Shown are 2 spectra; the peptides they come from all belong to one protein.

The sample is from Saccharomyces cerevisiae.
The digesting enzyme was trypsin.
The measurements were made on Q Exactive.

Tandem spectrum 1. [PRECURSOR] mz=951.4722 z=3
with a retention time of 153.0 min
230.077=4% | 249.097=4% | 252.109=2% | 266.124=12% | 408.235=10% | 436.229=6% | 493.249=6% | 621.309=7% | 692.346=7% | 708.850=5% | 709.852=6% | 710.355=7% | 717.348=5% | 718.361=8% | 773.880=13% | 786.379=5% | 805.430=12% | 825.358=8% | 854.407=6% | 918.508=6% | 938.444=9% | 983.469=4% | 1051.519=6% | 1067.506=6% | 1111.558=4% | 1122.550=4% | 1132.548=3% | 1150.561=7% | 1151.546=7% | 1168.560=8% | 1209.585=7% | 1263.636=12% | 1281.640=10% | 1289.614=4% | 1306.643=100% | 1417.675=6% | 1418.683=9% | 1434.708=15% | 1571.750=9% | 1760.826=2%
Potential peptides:
1) LANHGQAILC(+45.99)TIHQPSAILMQEFDR, probability 99%
Labelled peaks: 1306.64: y(11), 1434.71: y(12), 773.88: b(14)^2, 1263.64: b(12)-H2O, 805.43: b(8), 266.12: internal-HQ, 1281.64: b(12), 408.24: a(4), 938.44: y(7), 1571.75: y(13), 1418.68: b(13), 1168.56: b(11), 825.36: y(6), 1151.55: b(11)-NH3, 1209.59: y(10), 692.35: b(7), 1150.56: b(11)-H2O, 621.31: b(6), 710.36: b(13)^2 M+1, 709.85: b(13)^2, 436.23: b(4), 918.51: b(9), 1051.52: y(8), 1417.68: y(12)-NH3, 1067.51: b(10), 493.25: b(5), 708.85: y(12)-H2O^2, 786.38: y(13)^2, 1122.55: y(9), 1289.61: y(11)-NH3, 252.11: internal-NH

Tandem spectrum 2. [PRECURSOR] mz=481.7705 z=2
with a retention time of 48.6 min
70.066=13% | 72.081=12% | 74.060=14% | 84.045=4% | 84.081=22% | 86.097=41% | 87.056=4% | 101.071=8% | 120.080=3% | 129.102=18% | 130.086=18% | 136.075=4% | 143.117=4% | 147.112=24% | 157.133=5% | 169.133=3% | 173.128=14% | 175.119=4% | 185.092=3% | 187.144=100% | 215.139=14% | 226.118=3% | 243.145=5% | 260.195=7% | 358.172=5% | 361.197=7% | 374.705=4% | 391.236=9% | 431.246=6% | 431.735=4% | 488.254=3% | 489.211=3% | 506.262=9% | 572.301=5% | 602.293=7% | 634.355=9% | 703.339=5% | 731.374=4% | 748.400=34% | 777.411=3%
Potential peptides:
1) TLNKDMLK, probability 99%
Labelled peaks: 187.14: a(2), 86.10: imm L/I, 748.40: y(6), 147.11: y(1), 84.08: imm K-NH3, 130.09: y(1)-NH3, 129.10: y(1)-H2O, 215.14: b(2), 74.06: a(1), 391.24: y(3), 634.36: y(5), 506.26: y(4), 260.20: y(2), 431.25: y(7)^2, 703.34: b(6), 572.30: b(5), 358.17: internal-NKD, 243.15: internal-NK, 731.37: y(6)-NH3, 87.06: imm N, 374.71: y(6)^2, 489.21: internal-NKDM, 488.25: y(4)-H2O

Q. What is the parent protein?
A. Pleiotropic ABC efflux transporter of multiple drugs (PDR5, P33302).